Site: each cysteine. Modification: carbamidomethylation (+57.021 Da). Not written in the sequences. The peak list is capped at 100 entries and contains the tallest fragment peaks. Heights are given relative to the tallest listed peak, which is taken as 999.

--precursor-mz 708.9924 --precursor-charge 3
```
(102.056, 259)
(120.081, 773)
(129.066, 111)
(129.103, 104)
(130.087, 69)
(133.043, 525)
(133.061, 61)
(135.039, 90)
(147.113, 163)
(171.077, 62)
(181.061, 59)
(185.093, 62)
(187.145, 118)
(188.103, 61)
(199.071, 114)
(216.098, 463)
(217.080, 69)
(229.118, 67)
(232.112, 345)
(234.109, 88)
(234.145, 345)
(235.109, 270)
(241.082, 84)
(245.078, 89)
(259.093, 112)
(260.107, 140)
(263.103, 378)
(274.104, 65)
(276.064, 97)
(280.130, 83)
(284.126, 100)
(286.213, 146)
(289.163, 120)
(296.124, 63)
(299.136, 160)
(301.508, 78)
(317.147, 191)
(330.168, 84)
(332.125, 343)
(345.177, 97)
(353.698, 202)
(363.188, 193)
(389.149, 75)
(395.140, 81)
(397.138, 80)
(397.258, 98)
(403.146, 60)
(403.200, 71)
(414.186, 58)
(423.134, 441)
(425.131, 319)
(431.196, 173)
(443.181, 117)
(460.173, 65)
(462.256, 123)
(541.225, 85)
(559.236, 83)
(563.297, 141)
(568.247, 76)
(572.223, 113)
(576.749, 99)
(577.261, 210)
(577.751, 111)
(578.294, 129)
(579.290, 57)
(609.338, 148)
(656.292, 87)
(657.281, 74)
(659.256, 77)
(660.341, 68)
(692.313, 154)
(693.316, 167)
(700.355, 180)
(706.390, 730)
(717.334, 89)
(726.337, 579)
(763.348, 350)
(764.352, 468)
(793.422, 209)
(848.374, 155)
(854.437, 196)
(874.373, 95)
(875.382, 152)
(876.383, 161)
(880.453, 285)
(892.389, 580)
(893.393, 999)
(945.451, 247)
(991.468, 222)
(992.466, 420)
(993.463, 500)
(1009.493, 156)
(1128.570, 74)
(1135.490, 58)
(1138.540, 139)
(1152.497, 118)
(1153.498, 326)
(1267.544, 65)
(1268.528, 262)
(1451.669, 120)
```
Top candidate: TNTIDEPSEEESSPPDHIK (0.99)
Modified residues: none; Formula: C88H137N23O38; Calculated mass: 2123.9495 Da; Precursor mass error: +2.8 ppm; Intensity explained: 32%; Bonds covered: 12 of 18; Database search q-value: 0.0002; From protein: Programmed cell death 1 (PDCD1, A0A1L1RYS1); Position in protein: 175-193; Residues whose order the peaks leave open: T1-N2, D5-E6, P7-E9, P15-D16, H17-I18
Peaks accounted for: 102.056 -> E immonium, 129.103 -> y1-H2O, 130.087 -> y1-NH3, 147.113 -> y1, 188.103 -> a2, 199.071 -> b2-NH3, 216.098 -> b2, 299.136 -> b3-H2O, 317.147 -> b3, 330.168 -> int TID, 353.698 -> y6 2+, 397.258 -> y3, 443.181 -> int EPSE, 572.223 -> int PSEEE, 609.338 -> y5, 656.292 -> b6-H2O, 659.256 -> int PSEEES, 706.390 -> y6, 717.334 -> y13-H2O 2+, 726.337 -> y13 2+, 793.422 -> y7, 848.374 -> y15 2+, 880.453 -> y8, 992.466 -> y9-NH3, 993.463 -> y9-NH3 M+1, 1009.493 -> y9, 1138.540 -> y10, 1451.669 -> y13

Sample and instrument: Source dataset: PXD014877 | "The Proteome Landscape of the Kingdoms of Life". Recorded for this sample: organism: Gallus gallus; fraction: high-pH fraction 7. Proteolysis was carried out with trypsin. Instrument: Q Exactive (fragmentation by HCD).